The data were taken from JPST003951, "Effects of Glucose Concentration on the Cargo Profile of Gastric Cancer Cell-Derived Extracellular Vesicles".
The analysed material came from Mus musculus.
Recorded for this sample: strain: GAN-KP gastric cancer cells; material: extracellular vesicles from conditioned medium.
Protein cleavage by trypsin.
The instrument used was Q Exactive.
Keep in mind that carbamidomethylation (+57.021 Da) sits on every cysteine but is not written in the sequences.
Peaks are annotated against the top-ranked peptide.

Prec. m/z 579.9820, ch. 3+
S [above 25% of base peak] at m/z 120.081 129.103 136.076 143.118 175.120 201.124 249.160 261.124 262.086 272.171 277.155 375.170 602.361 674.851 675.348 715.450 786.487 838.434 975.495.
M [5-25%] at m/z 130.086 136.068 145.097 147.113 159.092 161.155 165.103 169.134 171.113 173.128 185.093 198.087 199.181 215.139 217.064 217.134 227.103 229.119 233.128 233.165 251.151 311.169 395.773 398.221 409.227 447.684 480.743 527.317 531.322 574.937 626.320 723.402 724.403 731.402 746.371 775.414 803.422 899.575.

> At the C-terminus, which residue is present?
The residue is arginine (R).

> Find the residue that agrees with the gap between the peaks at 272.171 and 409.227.
Difference 137.056, in line with histidine (H) (residue mass 137.059).

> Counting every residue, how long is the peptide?
13 residues.

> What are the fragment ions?
- 175.120: y1
- 272.171: y2
- 409.227: y3
- 723.402: y5
- 838.434: y6
- 975.495: y7
- 626.320: y9++
- 674.851: y10++
- 731.402: y11++
- 277.155: b2
- 249.160: a2
- 136.076: imm. Y
- 159.092: imm. W

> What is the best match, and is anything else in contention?
* IYLPYLHDWKHPR - near certain, 99%